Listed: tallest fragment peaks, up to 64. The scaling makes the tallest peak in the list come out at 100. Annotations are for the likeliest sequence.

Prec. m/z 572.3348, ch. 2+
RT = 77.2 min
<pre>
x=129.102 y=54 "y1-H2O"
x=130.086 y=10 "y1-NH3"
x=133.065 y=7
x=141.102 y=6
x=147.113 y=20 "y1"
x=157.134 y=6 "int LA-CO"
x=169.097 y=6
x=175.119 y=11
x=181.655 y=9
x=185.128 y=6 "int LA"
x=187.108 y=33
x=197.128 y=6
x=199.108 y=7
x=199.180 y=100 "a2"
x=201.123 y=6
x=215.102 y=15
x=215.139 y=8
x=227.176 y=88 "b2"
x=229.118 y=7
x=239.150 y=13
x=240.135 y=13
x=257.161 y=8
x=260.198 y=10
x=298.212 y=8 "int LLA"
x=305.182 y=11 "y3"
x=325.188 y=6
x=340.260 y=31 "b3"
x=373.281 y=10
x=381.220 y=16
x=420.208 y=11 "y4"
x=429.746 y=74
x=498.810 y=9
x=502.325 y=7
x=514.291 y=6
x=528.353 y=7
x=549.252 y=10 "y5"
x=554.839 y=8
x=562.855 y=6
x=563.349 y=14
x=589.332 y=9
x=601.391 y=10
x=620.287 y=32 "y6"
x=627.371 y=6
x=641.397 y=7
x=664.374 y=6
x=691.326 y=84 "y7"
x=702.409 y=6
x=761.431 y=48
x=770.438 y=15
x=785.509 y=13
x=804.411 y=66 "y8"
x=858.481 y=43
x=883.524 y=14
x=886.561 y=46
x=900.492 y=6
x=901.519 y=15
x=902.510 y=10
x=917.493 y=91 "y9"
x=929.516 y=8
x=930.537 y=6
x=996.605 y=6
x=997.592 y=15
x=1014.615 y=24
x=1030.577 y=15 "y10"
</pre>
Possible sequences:
#1 ILLLAAEDASK (prob. 0.99)
Chemical formula: C51H90N12O17
Monoisotopic mass: 1142.6547 Da
Precursor mass error: +0.3 ppm
Intensity explained: 50%
From protein: ATP-dependent Clp protease proteolytic subunit 1 (clpP1, P9WPC5)
Location: 48-58
Observed mass: 1142.655 Da
Cleavage: one end was not made by the enzyme

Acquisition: The biological material was derived from Mycobacterium tuberculosis H37Rv. Proteins were digested with trypsin. Instrument | Orbitrap Eclipse.